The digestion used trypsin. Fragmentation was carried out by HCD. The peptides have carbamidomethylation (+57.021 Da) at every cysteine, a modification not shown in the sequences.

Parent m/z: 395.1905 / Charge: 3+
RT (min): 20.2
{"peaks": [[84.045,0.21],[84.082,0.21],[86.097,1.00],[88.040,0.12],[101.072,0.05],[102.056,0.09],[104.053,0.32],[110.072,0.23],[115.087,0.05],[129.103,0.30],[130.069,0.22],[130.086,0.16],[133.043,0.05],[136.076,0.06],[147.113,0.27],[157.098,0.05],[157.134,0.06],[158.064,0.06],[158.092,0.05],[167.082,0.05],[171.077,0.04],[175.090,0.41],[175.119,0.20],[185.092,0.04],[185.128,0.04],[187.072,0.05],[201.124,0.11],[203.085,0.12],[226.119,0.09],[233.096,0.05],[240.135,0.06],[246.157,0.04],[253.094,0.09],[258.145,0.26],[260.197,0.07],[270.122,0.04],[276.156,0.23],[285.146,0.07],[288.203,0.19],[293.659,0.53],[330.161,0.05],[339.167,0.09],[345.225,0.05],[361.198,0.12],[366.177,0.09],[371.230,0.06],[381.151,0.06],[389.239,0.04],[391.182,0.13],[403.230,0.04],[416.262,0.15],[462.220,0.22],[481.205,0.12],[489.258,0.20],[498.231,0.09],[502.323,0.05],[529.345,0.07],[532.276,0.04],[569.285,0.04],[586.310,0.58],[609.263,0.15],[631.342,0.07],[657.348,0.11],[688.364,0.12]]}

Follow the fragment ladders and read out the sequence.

With m/z 395.1905 and charge 3+, the precursor has a neutral mass of 1182.550 Da.

Series: y; read from: C-terminus; start: water plus a proton (19.018):
y1 147.113: +128.095 = K
y2 276.156: +129.043 = E
y3 391.182: +115.026 = D
y4 462.220: +71.038 = A
Last y -> MH+ (whole peptide): 721.34 = a gap (residues unknown)

The b series is read from the N-terminus and starts from a proton (1.007):
b? 366.177: +365.170 = a gap (residues unknown)
b? 481.205: +115.028 = D
b? 609.263: +128.058 = Q

Given the precursor mass, the b ion at 609.263 and the y ion at 462.220 break bonds that are 113.08 apart: L/I

Sequence with mass gaps: [365.170]DQLADEK. L is written for L/I.

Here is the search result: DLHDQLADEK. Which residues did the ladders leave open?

365.170 Da is DLH, whose residues add up to 365.170.
Peptide mass: 1182.552 Da (calculated).

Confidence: very strong
Assigned peaks: 84.045 = imm(E-H2O); 84.082 = imm(K-NH3); 86.097 = imm(L/I); 88.040 = a1+; 101.072 = imm(Q); 102.056 = imm(E); 110.072 = imm(H); 129.103 = y1-H2O+; 130.069 = y2-NH3++; 130.086 = y1-NH3+; 147.113 = y1+; 201.124 = a2+; 258.145 = y2-H2O+; 276.156 = y2+; 366.177 = b3+; 381.151 = internal-HDQ; 391.182 = y3+; 462.220 = y4+; 481.205 = b4+; 609.263 = b5+